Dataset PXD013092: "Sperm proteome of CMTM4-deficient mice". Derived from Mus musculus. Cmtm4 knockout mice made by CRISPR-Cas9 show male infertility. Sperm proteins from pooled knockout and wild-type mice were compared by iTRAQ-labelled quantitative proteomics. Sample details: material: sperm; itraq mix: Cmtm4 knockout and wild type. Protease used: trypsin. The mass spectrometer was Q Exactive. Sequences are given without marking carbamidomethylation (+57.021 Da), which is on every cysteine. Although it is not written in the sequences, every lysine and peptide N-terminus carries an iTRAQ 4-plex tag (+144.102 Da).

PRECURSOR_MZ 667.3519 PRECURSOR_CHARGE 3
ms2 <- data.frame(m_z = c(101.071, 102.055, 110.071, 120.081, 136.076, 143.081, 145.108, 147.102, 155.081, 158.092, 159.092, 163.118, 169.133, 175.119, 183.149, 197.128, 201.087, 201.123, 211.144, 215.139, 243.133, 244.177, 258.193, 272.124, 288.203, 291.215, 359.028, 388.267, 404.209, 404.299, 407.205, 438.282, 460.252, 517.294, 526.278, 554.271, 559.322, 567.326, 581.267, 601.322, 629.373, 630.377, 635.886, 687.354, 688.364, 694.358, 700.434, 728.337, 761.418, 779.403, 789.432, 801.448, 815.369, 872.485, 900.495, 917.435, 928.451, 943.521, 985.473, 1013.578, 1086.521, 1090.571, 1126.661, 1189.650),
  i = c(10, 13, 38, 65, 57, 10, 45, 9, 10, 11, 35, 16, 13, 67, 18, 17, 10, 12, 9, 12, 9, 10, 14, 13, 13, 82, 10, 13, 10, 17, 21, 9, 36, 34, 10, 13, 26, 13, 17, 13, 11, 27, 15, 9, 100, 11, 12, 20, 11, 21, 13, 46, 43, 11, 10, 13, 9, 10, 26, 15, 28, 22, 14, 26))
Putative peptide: VTDVELITGLSFYQDR
P(correct): 99%
Alternative assignments: none close
Mods: only the fixed ones
Chemical formula: C87[13C]3H142N21[15N]O29
Backbone bonds with an ion: 12 of 15
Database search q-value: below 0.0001
Observed mass: 1999.034 Da
Order not shown by the fragments: T2-D3, Y13-D15
Fragment annotation: {"b5": 688.364, "y1": 175.119, "imm(F)": 120.081, "imm(Y)": 136.076, "b6": 801.448, "whole tag": 145.108, "y6": 815.369, "b3": 460.252, "y9": 1086.521, "y8": 985.473, "b4": 559.322, "y5": 728.337, "y4": 581.267, "internal IT-H2O": 197.128, "imm(E)": 102.055, "internal IT": 215.139, "internal LS": 201.123, "y1-NH3": 158.092, "b1": 244.177, "imm(Q)": 101.071, "internal EL": 243.133, "y7": 928.451}